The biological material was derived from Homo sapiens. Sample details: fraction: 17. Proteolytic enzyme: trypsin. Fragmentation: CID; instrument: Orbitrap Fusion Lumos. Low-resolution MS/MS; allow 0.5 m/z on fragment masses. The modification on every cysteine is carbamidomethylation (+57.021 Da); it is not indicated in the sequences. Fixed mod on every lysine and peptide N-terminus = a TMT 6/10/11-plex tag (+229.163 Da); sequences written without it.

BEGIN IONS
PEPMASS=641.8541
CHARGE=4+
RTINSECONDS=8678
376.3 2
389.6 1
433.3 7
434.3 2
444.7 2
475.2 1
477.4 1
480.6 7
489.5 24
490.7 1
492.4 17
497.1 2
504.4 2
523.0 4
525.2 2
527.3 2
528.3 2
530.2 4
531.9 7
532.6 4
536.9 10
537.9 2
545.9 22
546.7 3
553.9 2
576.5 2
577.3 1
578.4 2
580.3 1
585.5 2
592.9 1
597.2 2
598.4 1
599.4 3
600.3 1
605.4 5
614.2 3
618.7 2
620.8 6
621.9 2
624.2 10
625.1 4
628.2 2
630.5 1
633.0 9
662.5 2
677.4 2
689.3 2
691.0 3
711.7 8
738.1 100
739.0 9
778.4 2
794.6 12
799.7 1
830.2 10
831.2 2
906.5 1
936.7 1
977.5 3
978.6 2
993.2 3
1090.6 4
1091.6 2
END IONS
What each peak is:
376.3: y1
433.3: y2
689.3: y10^2+
738.1: y11^2+
492.4: y11^3+
794.6: y12^2+
530.2: y12^3+
830.2: y13^2+
977.5: b7
489.5: b7^2+
1090.6: b8
545.9: b8^2+
993.2: b16^2+
624.2: y15-18^3+
434.3: y2 isotope
978.6: b7 isotope
1091.6: b8 isotope
Peptide: ISGW[Trp->Kynurenin]TQALPDM[Oxidation]VVSHLFGK (confidence 0.75)